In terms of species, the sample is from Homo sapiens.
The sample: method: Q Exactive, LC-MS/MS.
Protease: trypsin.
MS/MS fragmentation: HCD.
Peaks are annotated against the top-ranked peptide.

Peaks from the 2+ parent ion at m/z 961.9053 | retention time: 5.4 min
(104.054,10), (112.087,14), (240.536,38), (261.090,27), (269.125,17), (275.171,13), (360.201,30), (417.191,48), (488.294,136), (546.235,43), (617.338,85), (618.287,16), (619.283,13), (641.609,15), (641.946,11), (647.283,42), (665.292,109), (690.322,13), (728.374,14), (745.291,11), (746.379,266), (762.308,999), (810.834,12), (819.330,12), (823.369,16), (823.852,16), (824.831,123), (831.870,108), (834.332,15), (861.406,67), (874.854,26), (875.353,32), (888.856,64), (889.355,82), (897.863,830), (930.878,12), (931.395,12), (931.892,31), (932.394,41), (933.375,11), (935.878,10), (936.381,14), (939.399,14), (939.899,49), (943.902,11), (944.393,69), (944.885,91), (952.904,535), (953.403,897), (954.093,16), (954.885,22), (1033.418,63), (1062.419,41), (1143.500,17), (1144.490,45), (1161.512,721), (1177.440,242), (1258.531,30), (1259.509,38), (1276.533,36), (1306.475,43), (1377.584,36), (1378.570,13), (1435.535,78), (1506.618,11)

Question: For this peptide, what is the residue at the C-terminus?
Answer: Lysine, symbol K.

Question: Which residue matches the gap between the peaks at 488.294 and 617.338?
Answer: Gap of 129.044 observed, consistent with residue mass 129.043 for glutamate (E).

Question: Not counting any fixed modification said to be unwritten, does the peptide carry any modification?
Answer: The answer is yes: deamidation on N6.

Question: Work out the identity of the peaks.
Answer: 762.308 -> b6, 953.403 -> precursor-NH3 2+, 1161.512 -> y10, 952.904 -> precursor-H2O 2+, 746.379 -> y6, 1177.440 -> b10, 488.294 -> y4, 824.831 -> b14 2+, 831.870 -> y14 2+, 617.338 -> y5, 889.355 -> b15 2+ 13C, 1435.535 -> b12, 861.406 -> y7, 888.856 -> b15 2+, 417.191 -> b3, 1144.490 -> y10-NH3, 546.235 -> b4, 1306.475 -> b11, 647.283 -> b5, 1062.419 -> b9, 1259.509 -> y11-NH3, 1377.584 -> y12, 1276.533 -> y11, 1258.531 -> y11-H2O, 261.090 -> b2, 1143.500 -> y10-H2O, 112.087 -> immonium R-NH3, 728.374 -> y6-H2O, 619.283 -> a5, 275.171 -> y2, 819.330 -> b7, 1506.618 -> y13, 745.291 -> b6-NH3, 933.375 -> b8, 104.054 -> immonium M

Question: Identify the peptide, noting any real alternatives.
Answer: MERETN[+0.9840]GNEDEEGRQK
Assignment confidence: very likely, 90%

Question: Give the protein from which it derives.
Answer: Probable ATP-dependent RNA helicase DDX23 (DDX23, Q9BUQ8), residues 221 to 236.

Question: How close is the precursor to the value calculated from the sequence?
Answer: The mass error is -5.8 ppm, as the calculated m/z is 961.9109.

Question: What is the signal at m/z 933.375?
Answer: For m/z 933.375, the assignment is b8: the first 8 residues (MERETNGN), charge 1+.

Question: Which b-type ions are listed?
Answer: b2, b3, b4, b5, b6, b7, b8, b9, b10, b11, b12, b14 and b15.